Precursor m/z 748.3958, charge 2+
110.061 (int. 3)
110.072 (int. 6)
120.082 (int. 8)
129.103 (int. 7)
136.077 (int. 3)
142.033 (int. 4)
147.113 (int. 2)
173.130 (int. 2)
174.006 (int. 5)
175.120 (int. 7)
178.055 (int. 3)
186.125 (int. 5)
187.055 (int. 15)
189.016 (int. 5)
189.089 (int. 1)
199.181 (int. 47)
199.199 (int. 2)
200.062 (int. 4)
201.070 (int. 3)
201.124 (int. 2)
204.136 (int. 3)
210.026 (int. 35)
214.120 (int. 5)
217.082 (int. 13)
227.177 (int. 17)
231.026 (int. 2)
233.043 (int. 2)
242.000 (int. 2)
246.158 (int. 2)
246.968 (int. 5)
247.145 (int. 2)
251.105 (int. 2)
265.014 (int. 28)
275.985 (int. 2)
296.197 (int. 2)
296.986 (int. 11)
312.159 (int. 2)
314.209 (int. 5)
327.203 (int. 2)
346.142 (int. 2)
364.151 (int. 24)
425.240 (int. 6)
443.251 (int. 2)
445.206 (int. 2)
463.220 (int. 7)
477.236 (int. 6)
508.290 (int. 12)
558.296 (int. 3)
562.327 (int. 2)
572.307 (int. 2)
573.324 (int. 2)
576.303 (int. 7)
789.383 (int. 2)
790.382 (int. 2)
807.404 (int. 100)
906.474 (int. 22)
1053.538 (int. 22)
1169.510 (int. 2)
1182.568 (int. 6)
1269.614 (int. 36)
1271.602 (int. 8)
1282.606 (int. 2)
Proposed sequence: LISEFVPSDFVSR
Assignment confidence: confident, 99%
Mods: none
Formula: C69H106N16O21
Calculated mass: 1494.7718 Da
Neutral mass: 1494.777 Da
Order taken from the database: P7-D9, F10-S12
Ions assigned: {"imm(F)": 120.082, "int. IS-28": 173.130, "y1": 175.120, "int. SE-28": 189.089, "a2": 199.181, "int. IS": 201.124, "int. SE": 217.082, "b2": 227.177, "int. FV": 247.145, "b3-18": 296.197, "b3": 314.209, "int. SEF-18": 346.142, "int. SEF": 364.151, "b4-18": 425.240, "b4": 443.251, "int. SEFV": 463.220, "int. ISEF": 477.236, "y4": 508.290, "b5-18": 572.307, "y7-18": 789.383, "y7-17": 790.382, "y7": 807.404, "y8": 906.474, "y9": 1053.538, "y11": 1269.614}

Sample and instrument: Proteins were subjected to digestion with trypsin. The spectra were recorded on Q Exactive.